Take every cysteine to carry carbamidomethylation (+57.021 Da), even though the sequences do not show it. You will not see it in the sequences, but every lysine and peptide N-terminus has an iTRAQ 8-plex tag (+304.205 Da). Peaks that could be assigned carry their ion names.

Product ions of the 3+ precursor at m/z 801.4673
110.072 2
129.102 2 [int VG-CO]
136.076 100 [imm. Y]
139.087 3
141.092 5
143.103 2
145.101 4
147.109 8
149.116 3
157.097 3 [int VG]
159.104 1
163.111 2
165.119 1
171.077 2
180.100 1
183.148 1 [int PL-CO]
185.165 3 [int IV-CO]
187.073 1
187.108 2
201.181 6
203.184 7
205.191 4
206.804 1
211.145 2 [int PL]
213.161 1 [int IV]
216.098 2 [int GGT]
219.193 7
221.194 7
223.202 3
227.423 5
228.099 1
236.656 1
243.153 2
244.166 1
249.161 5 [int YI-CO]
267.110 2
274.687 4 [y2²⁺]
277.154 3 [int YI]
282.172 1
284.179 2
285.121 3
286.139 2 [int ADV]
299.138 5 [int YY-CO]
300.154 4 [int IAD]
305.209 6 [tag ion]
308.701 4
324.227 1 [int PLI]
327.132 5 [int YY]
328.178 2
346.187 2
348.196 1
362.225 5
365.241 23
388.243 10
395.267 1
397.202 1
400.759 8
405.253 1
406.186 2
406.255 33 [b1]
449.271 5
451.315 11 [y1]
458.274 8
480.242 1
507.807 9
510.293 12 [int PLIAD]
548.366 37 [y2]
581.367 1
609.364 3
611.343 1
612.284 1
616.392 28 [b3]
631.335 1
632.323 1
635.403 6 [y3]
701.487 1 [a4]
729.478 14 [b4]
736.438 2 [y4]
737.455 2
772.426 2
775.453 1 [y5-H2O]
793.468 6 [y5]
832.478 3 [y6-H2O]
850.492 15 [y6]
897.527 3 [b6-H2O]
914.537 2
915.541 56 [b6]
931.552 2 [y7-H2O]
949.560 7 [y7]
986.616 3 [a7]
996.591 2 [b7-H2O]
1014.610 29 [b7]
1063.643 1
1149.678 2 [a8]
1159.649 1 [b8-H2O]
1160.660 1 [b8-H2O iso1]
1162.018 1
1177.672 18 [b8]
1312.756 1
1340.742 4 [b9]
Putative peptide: TPLIADVYYIVGGTSPK, almost certain
Molecular formula: C98[13C]14H180N24[15N]2O31
Precursor mass error: +3.4 ppm
Cleavages seen: 14 of 16
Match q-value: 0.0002
From protein: N-acylethanolamine-hydrolyzing acid amidase (NAAA, A0A8C2QR44)
Location: 269-285
Organism: Capra hircus
Observed mass: 2401.380 Da

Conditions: The sample material stems from Capra hircus. The sample: strain: Anhui white goat; material: ovary; itraq mix: prepubertal and pubertal ovaries. Peptides were generated by digestion with trypsin. Instrument of acquisition: Q Exactive HF.